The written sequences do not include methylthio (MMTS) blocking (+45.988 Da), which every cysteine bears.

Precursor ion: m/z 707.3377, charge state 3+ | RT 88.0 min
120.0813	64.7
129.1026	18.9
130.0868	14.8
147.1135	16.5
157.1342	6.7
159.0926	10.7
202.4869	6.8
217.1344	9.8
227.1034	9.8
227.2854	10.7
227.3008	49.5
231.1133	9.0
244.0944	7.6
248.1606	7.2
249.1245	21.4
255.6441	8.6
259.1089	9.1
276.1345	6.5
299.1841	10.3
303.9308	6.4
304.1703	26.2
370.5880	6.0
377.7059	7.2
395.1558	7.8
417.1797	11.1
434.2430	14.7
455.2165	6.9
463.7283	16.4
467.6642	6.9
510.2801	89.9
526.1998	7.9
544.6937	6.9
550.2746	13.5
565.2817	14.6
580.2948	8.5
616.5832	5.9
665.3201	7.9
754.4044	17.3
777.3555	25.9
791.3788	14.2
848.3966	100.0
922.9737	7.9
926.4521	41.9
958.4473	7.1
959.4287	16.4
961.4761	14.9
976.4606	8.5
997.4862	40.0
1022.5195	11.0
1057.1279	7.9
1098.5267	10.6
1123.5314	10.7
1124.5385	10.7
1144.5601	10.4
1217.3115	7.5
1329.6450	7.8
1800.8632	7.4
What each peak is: 147.1135 y1, 248.1606 y2, 434.2430 y3, 565.2817 y4, 791.3788 y6, 848.3966 y7, 976.4606 y8, 1123.5314 y9, 299.1841 b3, 510.2801 b5, 255.6441 b5^2, 304.1703 b6^2, 754.4044 b7, 377.7059 b7^2, 926.4521 b9, 463.7283 b9^2, 997.4862 b10, 1144.5601 b11, 1329.6450 b13, 665.3201 b13^2, 129.1026 y1-H2O, 130.0868 y1-NH3, 958.4473 y8-H2O, 959.4287 y8-NH3, 455.2165 b9-NH3^2, 227.1034 internal-PE, 244.0944 internal-GDA, 276.1345 internal-FQ, 417.1797 internal-PFGD, 120.0813 immonium F, 159.0926 immonium W, 1124.5385 y9+i
Sequence: RAAPNPFGDAFQGPEMWTK
Reliability: near certain
Chemical formula: C96H138N26O27S | Monoisotopic mass: 2118.9945 Da | Order taken from the database: R1-A3, P4-N5, G8-D9, P14-E15

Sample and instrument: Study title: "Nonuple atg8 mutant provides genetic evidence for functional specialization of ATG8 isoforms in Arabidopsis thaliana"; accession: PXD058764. Sample from Arabidopsis thaliana. Sample conditions: strain: Col-0; material: seedlings, 7-day-old; extract: streptavidin pull-down of biotinylated proteins, on-bead trypsin digest. Digestion protease: trypsin. Instrument used: Orbitrap Exploris 480. Fragmentation used: HCD.